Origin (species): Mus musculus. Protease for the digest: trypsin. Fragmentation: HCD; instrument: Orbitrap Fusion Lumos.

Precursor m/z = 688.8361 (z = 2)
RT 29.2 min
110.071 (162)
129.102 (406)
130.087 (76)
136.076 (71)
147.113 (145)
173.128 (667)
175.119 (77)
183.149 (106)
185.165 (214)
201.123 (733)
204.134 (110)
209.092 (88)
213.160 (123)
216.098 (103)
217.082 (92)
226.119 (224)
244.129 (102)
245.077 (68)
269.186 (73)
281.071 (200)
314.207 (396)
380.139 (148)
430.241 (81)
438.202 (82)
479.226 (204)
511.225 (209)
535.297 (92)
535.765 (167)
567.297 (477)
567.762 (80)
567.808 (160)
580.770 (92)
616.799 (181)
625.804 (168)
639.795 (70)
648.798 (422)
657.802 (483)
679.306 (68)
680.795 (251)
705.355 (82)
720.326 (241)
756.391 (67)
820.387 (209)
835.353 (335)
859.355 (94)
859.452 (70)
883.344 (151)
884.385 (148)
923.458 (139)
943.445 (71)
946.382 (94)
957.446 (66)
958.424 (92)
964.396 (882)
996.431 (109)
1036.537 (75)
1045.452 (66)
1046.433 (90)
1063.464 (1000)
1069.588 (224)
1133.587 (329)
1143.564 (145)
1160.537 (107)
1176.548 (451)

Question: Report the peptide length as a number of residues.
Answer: Peptide length = 12 residues.

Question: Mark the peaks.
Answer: 720.326 (y6); 835.353 (y7); 964.396 (y8); 1063.464 (y9); 1176.548 (y10); 201.123 (b2); 314.207 (b3); 1143.564 (b10); 216.098 (y2-18); 217.082 (y2-17); 946.382 (y8-18); 1045.452 (y9-18); 1046.433 (y9-17); 173.128 (a2); 185.165 (internal IV-28); 213.160 (internal IV); 245.077 (internal ED)

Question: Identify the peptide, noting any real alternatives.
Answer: SIIVEDNRSEQS (98%)

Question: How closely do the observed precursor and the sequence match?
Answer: The calculated value is m/z 688.8362, and the resulting error is -0.2 ppm.

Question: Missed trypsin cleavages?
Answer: Missed after R8; count 1.

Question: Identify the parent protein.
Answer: Mitochondrial import inner membrane translocase subunit Tim21 (Timm21, Q8CCM6), residues 233 to 244.